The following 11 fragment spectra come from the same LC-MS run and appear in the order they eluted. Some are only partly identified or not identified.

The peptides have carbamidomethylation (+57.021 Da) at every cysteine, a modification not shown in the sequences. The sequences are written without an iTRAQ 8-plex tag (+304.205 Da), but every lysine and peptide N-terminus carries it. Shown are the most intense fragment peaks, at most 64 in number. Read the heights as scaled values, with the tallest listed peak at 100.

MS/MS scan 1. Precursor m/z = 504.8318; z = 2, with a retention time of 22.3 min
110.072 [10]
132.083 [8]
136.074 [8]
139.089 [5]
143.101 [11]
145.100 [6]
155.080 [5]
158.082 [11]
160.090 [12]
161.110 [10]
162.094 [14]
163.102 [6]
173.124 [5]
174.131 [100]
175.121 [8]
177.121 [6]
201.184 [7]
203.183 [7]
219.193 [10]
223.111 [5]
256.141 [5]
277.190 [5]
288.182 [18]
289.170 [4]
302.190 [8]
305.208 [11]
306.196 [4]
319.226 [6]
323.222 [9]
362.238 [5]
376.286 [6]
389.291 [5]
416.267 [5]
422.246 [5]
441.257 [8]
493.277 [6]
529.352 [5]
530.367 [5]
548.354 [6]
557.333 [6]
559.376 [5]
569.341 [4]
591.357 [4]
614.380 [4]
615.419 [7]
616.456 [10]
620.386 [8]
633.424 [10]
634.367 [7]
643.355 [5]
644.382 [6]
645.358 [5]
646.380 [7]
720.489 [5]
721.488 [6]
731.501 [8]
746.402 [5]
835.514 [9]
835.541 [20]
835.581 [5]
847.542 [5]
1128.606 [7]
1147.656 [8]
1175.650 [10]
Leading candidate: no confident match
Measured neutral mass: 1007.649 Da

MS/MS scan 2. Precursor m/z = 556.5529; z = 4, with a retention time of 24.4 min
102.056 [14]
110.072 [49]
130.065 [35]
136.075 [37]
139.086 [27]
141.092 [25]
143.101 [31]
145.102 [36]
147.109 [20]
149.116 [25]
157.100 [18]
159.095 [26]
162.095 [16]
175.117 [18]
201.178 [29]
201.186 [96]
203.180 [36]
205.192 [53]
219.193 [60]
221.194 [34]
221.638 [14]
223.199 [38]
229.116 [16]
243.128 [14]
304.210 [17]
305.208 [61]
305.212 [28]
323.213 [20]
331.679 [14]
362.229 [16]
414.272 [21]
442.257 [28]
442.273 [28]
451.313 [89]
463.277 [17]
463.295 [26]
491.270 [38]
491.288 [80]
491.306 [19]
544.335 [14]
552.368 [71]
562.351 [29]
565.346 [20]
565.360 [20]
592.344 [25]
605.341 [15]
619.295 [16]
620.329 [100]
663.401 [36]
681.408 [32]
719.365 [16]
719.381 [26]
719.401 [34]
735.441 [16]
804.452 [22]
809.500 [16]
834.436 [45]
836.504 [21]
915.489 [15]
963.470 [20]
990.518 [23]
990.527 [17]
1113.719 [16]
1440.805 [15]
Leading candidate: WEVDEM[Oxidation]KETK
How sure: very strong
Calculated mass: 2222.2021 Da | Explained intensity: 33% | Measured neutral mass: 2222.182 Da
Fragment ions: 451.313: y1, 552.368: y2, 681.408: y3, 1113.719: y4, 491.288: b1, 620.329: b2, 719.401: b3, 834.436: b4, 963.470: b5, 663.401: y3-18, 1440.805: y7-64, 463.295: a1, 592.344: a2, 159.095: imm W, 305.212: whole tag

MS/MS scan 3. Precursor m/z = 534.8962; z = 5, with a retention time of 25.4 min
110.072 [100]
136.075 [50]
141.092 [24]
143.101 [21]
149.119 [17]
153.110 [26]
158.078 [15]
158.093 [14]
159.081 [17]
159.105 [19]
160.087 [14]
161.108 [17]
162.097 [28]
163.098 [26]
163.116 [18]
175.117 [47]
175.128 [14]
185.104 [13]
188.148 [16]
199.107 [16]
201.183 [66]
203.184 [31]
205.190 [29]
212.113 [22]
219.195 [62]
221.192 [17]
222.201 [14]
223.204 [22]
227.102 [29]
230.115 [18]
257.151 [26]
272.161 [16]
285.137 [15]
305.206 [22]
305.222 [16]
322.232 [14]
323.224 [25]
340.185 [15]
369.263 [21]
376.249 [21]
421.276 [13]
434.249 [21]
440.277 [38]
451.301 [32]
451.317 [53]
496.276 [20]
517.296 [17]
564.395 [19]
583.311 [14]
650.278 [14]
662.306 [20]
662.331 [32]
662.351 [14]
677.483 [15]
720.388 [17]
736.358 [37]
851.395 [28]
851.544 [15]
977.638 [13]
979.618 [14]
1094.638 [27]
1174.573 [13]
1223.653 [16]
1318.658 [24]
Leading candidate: KNQDEESQEAPELLK
How sure: strong
Calculated mass: 2669.4640 Da | Explained intensity: 12% | Measured neutral mass: 2669.445 Da
Fragment ions: 451.317: y1, 564.395: y2, 677.483: y3, 369.263: b1(2+), 851.544: b2, 979.618: b3, 1094.638: b4, 720.388: b7(2+)

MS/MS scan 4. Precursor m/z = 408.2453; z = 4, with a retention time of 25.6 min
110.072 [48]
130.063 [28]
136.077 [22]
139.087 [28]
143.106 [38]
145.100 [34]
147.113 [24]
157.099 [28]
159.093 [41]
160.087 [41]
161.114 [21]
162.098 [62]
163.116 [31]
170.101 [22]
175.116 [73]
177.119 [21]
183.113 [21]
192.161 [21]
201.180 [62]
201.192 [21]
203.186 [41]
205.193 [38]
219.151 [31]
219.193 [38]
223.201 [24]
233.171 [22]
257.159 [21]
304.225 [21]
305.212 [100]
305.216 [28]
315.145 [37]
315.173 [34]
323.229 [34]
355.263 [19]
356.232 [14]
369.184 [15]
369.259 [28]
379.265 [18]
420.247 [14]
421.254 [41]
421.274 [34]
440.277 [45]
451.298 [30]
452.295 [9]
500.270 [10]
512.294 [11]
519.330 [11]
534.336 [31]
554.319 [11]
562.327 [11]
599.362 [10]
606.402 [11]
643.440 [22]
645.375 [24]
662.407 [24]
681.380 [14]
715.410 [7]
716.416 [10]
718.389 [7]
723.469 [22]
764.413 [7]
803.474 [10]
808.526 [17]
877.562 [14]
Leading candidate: KACQIFVR
How sure: moderate
Measured neutral mass: 1628.952 Da
Fragment ions: 175.116: y1, 421.254: y3, 534.336: y4, 662.407: y5, 369.259: b1(2+), 257.159: y2-17, 645.375: y5-17, 305.212: whole tag

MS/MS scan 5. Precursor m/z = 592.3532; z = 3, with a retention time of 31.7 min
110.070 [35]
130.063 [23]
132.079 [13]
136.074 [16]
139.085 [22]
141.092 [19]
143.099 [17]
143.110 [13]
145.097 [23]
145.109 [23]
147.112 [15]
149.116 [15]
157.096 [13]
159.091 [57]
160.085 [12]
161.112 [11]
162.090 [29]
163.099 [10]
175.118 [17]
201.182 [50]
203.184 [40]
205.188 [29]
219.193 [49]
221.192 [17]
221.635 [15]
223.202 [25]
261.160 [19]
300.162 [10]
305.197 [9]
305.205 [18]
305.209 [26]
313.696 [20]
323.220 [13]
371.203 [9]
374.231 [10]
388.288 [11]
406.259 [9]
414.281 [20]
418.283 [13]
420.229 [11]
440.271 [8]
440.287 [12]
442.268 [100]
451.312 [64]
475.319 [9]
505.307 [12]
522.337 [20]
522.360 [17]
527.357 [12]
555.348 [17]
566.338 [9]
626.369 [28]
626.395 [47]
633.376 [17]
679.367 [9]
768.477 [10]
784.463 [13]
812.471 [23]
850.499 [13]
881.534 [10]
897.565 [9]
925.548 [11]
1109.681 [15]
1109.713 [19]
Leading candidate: HIAWLAEQAK
How sure: very strong
Calculated mass: 1774.0351 Da | Explained intensity: 38% | Measured neutral mass: 1774.038 Da
Fragment ions: 451.312: y1, 522.360: y2, 850.499: y5, 442.268: b1, 221.635: b1(2+), 555.348: b2, 626.395: b3, 313.696: b3(2+), 812.471: b4, 925.548: b5, 633.376: y3-17, 414.281: a1, 527.357: a2, 371.203: IAW internal, 110.070: imm H, 159.091: imm W, 305.209: whole tag

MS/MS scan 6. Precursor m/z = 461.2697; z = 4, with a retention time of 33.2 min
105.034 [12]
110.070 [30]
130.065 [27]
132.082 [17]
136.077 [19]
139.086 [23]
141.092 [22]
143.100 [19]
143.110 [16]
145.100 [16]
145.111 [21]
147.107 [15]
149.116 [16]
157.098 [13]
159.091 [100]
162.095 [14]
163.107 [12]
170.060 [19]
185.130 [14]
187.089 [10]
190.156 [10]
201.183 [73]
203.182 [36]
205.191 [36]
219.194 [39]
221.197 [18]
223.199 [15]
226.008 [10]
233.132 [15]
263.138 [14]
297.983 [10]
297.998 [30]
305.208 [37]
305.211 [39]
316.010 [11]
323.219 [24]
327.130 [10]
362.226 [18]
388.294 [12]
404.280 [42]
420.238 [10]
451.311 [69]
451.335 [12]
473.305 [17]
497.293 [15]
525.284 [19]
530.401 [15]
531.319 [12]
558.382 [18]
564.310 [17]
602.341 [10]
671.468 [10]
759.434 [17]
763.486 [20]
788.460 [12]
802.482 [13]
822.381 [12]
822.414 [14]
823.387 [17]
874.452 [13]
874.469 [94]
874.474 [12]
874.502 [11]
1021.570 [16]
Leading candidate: RSPNDFALWK
How sure: strong
Calculated mass: 1841.0409 Da | Explained intensity: 24% | Measured neutral mass: 1841.050 Da
Fragment ions: 451.311: y1, 759.434: b4, 874.469: b5, 531.319: b2-17, 327.130: PND internal, 159.091: imm W, 305.211: whole tag

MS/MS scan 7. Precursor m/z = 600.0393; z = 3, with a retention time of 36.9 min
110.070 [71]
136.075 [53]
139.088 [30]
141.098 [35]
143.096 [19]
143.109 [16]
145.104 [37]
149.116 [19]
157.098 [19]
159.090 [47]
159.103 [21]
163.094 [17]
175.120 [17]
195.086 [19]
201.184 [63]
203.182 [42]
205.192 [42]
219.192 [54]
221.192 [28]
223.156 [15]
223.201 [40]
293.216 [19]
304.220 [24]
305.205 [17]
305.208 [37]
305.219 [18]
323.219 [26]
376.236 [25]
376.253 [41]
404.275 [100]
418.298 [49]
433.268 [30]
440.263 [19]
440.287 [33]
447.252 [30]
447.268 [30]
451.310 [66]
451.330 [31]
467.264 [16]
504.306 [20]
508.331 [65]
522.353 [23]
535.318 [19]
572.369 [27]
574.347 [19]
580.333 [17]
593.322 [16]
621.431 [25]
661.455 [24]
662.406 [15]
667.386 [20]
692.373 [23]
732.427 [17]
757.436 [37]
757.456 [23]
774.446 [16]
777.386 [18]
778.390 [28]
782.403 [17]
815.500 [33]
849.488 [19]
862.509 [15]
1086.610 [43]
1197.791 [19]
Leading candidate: VPAANILGHLGK
How sure: very strong
Calculated mass: 1797.1086 Da | Explained intensity: 23% | Measured neutral mass: 1797.096 Da
Fragment ions: 451.310: y1, 508.331: y2, 621.431: y3, 815.500: y5, 433.268: y10(3+), 404.275: b1, 572.369: b3, 757.456: b5, 110.070: imm H

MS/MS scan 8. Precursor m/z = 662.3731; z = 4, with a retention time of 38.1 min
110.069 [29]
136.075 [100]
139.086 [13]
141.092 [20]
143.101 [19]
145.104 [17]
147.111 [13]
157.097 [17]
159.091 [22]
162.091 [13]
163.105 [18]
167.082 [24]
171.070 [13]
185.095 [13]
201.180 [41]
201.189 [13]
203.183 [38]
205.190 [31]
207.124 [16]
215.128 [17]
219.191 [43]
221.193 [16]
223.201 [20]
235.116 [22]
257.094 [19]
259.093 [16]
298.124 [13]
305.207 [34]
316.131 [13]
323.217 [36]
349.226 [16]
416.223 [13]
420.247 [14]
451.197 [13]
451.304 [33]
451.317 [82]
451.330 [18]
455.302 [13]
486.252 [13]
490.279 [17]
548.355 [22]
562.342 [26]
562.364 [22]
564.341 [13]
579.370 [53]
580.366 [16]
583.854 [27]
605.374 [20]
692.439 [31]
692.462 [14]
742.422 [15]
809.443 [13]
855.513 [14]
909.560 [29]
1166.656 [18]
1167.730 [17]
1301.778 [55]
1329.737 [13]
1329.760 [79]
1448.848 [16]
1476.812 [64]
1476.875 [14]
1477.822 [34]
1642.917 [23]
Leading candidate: KGDVTGYFPSMYLQK
How sure: very strong
Calculated mass: 2645.4655 Da | Explained intensity: 36% | Measured neutral mass: 2645.463 Da
Fragment ions: 451.317: y1, 579.370: y2, 692.462: y3, 855.513: y4, 909.560: b3, 583.854: b6(2+), 1329.760: b7, 1476.812: b8, 562.342: y2-17, 1642.917: b10-18, 298.124: PSM-18 internal, 316.131: PSM internal, 136.075: imm Y, 1477.822: b8 13C

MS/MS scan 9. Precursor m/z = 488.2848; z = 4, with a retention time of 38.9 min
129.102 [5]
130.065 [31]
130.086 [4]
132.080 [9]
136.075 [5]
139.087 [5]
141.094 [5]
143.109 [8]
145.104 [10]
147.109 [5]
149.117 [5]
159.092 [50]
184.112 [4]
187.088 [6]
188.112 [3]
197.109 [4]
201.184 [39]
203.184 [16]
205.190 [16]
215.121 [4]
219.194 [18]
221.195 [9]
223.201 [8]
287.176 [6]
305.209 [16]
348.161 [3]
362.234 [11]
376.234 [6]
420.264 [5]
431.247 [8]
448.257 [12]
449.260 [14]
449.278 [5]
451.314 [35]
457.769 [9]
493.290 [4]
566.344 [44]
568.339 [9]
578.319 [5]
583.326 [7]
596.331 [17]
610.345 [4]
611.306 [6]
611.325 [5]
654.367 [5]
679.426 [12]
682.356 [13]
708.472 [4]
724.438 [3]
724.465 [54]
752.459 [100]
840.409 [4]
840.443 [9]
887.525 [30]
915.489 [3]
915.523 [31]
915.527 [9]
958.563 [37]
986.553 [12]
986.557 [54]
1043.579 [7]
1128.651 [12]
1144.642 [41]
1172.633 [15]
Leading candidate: no peptide assigned
Measured neutral mass: 1949.110 Da

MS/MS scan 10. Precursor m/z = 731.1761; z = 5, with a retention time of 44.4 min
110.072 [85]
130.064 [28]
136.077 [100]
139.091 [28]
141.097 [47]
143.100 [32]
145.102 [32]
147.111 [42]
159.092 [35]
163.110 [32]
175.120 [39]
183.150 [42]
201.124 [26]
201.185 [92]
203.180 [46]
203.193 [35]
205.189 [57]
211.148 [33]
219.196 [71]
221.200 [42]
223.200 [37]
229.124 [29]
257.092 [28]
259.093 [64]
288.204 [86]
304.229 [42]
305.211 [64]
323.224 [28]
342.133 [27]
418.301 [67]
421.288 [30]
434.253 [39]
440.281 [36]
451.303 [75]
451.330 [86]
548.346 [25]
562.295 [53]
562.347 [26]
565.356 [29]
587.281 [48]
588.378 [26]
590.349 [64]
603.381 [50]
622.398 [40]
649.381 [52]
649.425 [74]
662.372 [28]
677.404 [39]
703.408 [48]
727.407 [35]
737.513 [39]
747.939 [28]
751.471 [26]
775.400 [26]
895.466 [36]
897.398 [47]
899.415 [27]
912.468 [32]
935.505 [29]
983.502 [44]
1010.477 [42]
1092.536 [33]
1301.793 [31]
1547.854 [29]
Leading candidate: no peptide assigned
Measured neutral mass: 3650.844 Da

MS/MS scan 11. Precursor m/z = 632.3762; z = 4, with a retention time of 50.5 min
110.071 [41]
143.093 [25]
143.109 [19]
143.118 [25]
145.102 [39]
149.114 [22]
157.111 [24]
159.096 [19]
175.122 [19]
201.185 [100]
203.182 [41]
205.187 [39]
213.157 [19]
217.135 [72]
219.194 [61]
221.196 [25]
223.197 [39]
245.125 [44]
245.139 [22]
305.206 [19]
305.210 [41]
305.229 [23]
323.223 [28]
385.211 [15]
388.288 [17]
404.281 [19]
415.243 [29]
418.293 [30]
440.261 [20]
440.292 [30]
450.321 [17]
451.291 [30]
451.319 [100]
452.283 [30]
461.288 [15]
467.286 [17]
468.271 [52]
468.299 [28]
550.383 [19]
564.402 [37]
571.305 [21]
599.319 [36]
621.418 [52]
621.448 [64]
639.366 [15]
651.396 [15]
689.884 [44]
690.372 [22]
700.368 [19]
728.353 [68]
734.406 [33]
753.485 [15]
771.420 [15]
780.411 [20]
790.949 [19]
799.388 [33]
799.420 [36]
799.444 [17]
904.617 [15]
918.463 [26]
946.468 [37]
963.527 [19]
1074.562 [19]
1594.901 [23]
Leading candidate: YMEAFKPFLGIGLK
How sure: very strong
Calculated mass: 2525.4848 Da | Explained intensity: 28% | Measured neutral mass: 2525.476 Da
Fragment ions: 451.319: y1, 564.402: y2, 621.418: y3, 904.617: y6, 468.271: b1, 599.319: b2, 728.353: b3, 799.388: b4, 946.468: b5, 689.884: b6(2+), 700.368: a3, 918.463: a5, 305.210: whole tag

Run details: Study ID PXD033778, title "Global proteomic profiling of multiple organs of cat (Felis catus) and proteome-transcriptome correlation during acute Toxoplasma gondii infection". The sample under study is from Felis catus. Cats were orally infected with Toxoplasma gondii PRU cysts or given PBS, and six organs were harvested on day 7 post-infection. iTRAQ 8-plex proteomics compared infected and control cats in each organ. Recorded for this sample: time: 7 days post-infection. Digested with trypsin. Run on TripleTOF 5600.